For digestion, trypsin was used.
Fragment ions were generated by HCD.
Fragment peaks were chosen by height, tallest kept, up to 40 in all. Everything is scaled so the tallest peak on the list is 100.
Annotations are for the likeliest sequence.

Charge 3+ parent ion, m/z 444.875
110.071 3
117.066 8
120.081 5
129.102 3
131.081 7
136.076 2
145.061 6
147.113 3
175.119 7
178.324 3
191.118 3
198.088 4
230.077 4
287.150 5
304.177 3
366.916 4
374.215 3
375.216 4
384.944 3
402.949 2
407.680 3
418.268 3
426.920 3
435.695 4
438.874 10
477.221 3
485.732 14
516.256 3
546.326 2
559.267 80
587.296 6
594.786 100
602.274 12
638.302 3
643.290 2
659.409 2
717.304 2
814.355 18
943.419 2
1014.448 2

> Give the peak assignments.
- 117.066: a2
- 120.081: imm F
- 145.061: b2
- 175.119: y1
- 198.088: b3-H2O
- 304.177: FR internal
- 374.215: y3
- 375.216: AFR internal
- 407.680: y6++
- 438.874: parent-H2O+++
- 477.221: y7-NH3++
- 485.732: y7++
- 516.256: FRPD internal
- 559.267: y8++
- 594.786: y9++
- 602.274: y4
- 638.302: y10++
- 717.304: y5
- 814.355: y6

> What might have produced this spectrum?
GSAFRPDC(nem)AQR
Probability correct: 99%

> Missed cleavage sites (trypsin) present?
None present.

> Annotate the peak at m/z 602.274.
At m/z 602.274 the ion is y4, which denotes the last 4 residues (CAQR), charge 1+.

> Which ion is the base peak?
The ion y9++ gives the peak at m/z 594.786; it corresponds to the last 9 residues (AFRPDCAQR), charge 2+.